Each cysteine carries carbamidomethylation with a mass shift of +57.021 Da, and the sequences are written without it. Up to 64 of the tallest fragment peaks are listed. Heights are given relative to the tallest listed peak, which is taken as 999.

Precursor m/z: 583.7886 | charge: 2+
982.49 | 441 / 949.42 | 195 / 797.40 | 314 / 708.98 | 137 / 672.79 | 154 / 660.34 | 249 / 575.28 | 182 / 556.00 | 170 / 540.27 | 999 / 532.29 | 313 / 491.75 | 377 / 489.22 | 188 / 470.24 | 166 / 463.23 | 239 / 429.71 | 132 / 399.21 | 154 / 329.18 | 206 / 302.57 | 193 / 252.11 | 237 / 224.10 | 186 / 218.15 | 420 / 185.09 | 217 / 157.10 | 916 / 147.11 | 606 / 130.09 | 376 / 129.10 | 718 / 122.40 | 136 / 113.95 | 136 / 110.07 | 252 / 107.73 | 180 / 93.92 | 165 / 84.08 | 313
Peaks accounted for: y_1 +K 147.11 | y_2 +A 218.15 | y_4 +WQ 532.29 | y_5 +Q 660.34 | y_6 +H 797.40 | y_6 2+ 399.21 | y_8 2+ +GA 463.23 | y_9 +G 982.49 | y_9 2+ 491.75 | y_10 2+ +P 540.27 | b_2 +SP 185.09 | b_9 949.42 | y_1-H2O 129.10 | y_1-NH3 130.09 | y_3-NH3 329.18 | b_3-H2O 224.10 | b_6-H2O 489.22 | a_2 157.10 | prec-NH3 2+ 575.28 | immonium K-NH3 84.08 | immonium H 110.07
Best hit: SPGGAHQWQAK - confident, 99%
Modified residues: none | Elemental formula: C51H75N17O15 | Calculated monoisotopic mass: 1165.5629 Da | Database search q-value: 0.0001 | Observed mass: 1165.563 Da | Stretches of unproven order: G4-A5, W8-Q9

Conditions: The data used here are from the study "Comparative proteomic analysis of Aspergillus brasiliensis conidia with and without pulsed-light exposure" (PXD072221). Organism of origin: Aspergillus brasiliensis CBS 101740. Recorded for this sample: strain: CBS 101740; material: conidia; treatment: untreated control; dose: 0 J/cm2. The proteins were cleaved with trypsin. Measurements were performed with Q Exactive HF as the instrument.